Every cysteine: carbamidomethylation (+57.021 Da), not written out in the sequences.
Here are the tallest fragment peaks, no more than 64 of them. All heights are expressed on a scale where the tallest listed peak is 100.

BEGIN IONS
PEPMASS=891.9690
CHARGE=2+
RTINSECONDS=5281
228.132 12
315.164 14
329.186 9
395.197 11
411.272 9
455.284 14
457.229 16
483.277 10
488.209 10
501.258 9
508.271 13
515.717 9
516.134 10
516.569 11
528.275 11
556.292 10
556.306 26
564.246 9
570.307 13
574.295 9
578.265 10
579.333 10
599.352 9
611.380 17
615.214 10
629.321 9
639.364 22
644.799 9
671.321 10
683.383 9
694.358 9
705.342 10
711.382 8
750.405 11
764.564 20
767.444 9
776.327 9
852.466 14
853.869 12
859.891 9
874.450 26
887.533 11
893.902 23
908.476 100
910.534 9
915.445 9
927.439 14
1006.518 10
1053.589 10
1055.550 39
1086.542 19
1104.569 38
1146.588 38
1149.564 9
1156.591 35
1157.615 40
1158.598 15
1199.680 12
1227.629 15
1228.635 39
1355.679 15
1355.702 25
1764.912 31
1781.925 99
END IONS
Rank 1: VQSLQATFGTFESLVR [secure]
Modifications: none; Elemental formula: C80H127N21O25; Explained intensity: 25%; Cleavages seen: 8 of 15; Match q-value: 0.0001; Source protein: Cytoskeleton associated protein 4 (CKAP4, F1ME65)
Identified fragments: [(228.132, "b2"), (315.164, "b3"), (528.275, "y9^2"), (556.306, "b5"), (750.405, "y6"), (908.476, "y8"), (915.445, "b9-NH3"), (1055.550, "y9"), (1156.591, "y10"), (1227.629, "y11"), (1355.679, "y12")]

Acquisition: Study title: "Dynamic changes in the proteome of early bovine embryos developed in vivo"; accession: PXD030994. The origin of the sample is Bos taurus. The study follows proteome changes across preimplantation development of bovine embryos produced in vivo in superovulated, inseminated donor cows. Pools of embryos at successive stages (8-12 cell, morula, compact morula, blastocyst in these runs) were compared by label-free spectral counting, with pairwise comparisons between consecutive stages. Recorded for this sample: strain: Holstein (donor dams); material: pooled embryos; setting: developed in vivo; time: blastocyst. The protease here was trypsin. Measured on timsTOF Pro.